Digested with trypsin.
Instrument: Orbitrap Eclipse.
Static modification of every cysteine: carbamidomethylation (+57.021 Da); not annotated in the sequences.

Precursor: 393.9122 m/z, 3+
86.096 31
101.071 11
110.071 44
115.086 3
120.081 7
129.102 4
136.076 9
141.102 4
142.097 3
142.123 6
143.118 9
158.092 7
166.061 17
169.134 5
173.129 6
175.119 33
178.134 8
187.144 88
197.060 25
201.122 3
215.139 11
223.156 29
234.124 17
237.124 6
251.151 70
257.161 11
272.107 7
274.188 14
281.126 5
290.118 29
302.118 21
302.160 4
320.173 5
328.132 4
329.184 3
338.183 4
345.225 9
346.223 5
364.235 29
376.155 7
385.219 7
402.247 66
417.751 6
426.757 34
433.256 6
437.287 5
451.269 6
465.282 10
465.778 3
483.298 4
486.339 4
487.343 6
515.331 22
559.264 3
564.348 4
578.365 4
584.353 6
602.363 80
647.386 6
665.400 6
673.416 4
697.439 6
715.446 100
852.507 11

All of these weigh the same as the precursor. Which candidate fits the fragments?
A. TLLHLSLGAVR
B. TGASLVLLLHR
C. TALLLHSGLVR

Best fit: A
Ion types: b and y; matched: 14 for A, 1 for B and 2 for C.

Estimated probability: 0.99
Explained peaks: 175.12 -> y_1, 274.19 -> y_2, 345.23 -> y_3, 402.25 -> y_4, 515.33 -> y_5, 602.36 -> y_6, 715.45 -> y_7, 852.51 -> y_8, 426.76 -> y_8^2, 483.30 -> y_9^2, 215.14 -> b_2, 465.28 -> b_4, 578.37 -> b_5, 665.40 -> b_6, 158.09 -> y_1-NH3, 257.16 -> y_2-NH3, 385.22 -> y_4-NH3, 584.35 -> y_6-H2O, 697.44 -> y_7-H2O, 417.75 -> y_8-H2O^2, 647.39 -> b_6-H2O, 187.14 -> a_2, 437.29 -> a_4, 173.13 -> int(LS-CO), 201.12 -> int(LS), 223.16 -> int(LH-CO), 251.15 -> int(LH), 320.17 -> int(HLS-H2O), 329.18 -> int(SLGA), 338.18 -> int(HLS), 364.24 -> int(LLH), 451.27 -> int(LHLS), 86.10 -> immonium L/I, 110.07 -> immonium H